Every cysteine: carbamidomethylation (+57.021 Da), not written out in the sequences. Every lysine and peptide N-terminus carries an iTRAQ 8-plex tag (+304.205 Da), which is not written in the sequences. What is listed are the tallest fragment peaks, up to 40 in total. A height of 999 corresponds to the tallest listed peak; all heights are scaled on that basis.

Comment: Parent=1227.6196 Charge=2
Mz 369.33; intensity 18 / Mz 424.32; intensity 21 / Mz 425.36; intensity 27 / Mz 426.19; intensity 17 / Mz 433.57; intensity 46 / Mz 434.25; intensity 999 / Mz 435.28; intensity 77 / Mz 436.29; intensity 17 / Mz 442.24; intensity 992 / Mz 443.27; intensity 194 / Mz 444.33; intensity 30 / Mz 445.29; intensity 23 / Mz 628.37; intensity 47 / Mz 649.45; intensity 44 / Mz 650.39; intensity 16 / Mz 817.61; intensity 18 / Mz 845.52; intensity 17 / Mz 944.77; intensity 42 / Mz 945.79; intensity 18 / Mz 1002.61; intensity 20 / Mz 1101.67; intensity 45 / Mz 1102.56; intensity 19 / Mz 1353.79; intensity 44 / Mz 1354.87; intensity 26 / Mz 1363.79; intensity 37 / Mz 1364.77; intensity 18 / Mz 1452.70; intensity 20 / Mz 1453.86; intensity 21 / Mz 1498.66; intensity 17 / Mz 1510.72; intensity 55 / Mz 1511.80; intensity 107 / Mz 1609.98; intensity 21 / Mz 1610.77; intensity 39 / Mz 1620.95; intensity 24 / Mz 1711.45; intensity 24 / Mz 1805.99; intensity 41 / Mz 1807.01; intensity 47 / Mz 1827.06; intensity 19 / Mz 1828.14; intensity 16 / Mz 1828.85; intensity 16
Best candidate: ETNPVVFFDVCVDGEPLGR
Confidence: 99%
Next best: n/a
Monoisotopic mass: 2453.2204 Da | Error: +1.7 ppm | Cleavages seen: 9 of 18 | Residues the ladder does not order: T2-N3, P4-V5, F8-D9, C11-D13, G14-E15, P16-R19
Identified fragments:
442.24 y4
628.37 y6
1002.61 y9
1101.67 y10
1363.79 y12
1510.72 y13
1609.98 y14
1805.99 y16
434.25 b1
649.45 b3
845.52 b5
944.77 b6
1353.79 b9
1827.06 b13
424.32 y4-H2O
425.36 y4-NH3
435.28 b1 13C
443.27 y4 13C
650.39 b3 13C
945.79 b6 13C
1102.56 y10 13C
1354.87 b9 13C
1364.77 y12 13C
1807.01 y16 13C
1828.14 b13 13C

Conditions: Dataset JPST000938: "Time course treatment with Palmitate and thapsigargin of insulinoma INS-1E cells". Species: Rattus rattus. Conditions of this sample: material: INS-1E insulinoma cells; strain: INS-1E. Peptides were generated by digestion with trypsin. These are CID spectra acquired on LTQ Orbitrap Velos. Expect fragment mass errors of up to 0.5 m/z.